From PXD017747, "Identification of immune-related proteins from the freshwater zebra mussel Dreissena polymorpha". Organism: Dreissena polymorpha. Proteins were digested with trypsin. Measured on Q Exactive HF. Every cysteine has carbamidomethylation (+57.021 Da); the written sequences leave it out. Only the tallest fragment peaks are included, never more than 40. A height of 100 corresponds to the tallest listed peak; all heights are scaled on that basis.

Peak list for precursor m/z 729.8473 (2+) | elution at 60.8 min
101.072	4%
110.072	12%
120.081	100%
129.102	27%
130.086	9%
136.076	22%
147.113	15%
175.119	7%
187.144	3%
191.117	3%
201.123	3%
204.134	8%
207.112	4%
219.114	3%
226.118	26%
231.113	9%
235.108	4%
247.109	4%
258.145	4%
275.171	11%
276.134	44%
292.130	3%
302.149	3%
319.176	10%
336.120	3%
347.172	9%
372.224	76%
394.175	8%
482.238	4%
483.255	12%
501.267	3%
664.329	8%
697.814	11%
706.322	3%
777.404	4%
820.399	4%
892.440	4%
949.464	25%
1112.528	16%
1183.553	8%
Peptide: AGFAYGDIYEPQK
ID confidence: 0.99
PTMs: none | Share of listed intensity explained: 84% | Bond coverage: 9 of 12 | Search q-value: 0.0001 | Protein's organism: Dreissena polymorpha | Precursor neutral mass: 1457.680 Da | Residues the ladder does not order: A1-F3, D7-I8
Fragment annotation:
mz,ion
101.072,a2
120.081,immonium F
129.102,y1-H2O
130.086,y1-NH3
136.076,immonium Y
147.113,y1
191.117,internal FA-CO
207.112,internal AY-CO
219.114,internal FA
226.118,internal PQ
235.108,internal AY
258.145,y2-NH3
275.171,y2
276.134,b3
292.130,internal AYG
319.176,a4
336.120,internal YGD
347.172,b4
372.224,y3
483.255,y4-H2O
501.267,y4
664.329,y5
892.440,y7
949.464,y8
1112.528,y9
1183.553,y10